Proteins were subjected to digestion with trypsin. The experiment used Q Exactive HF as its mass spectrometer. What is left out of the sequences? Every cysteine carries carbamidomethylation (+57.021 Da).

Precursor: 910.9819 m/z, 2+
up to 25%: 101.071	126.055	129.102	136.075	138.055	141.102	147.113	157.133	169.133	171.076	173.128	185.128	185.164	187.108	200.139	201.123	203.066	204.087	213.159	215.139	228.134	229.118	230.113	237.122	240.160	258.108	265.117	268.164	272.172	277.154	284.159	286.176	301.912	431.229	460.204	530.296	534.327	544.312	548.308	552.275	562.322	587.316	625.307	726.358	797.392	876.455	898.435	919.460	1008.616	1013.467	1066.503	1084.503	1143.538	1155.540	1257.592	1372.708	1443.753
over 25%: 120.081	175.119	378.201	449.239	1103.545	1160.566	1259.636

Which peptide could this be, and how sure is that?
TYLALVGPSPNIQEYR
Reliability: secure, 99%

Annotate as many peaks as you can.
y10 = 1160.57; y9 = 1103.55; y11 = 1259.64; y1 = 175.12; b4 = 449.24; b3 = 378.20; b2 = 265.12; b4-H2O = 431.23; imm Y = 136.08; a2 = 237.12; b5-H2O = 544.31; y12 = 1372.71; b5 = 562.32; y7 = 919.46; internal LA-CO = 157.13; internal LV = 213.16; internal LA = 185.13; internal NI = 228.13; internal NI-CO = 200.14; y13 = 1443.75; internal LV-CO = 185.16; a5 = 534.33; internal QE-CO = 230.11; imm Q = 101.07; y10-NH3 = 1143.54; internal QE = 258.11; internal YL = 277.15; y9++ = 552.28

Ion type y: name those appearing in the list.
y1, y7, y9, y10, y11, y12 and y13.

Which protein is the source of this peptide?
Collagen alpha-3(VI) chain (COL6A3, A0A2B4RUX8), residues 3523 to 3538.

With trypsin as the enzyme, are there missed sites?
No, none.

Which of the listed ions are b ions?
b2, b3, b4 and b5.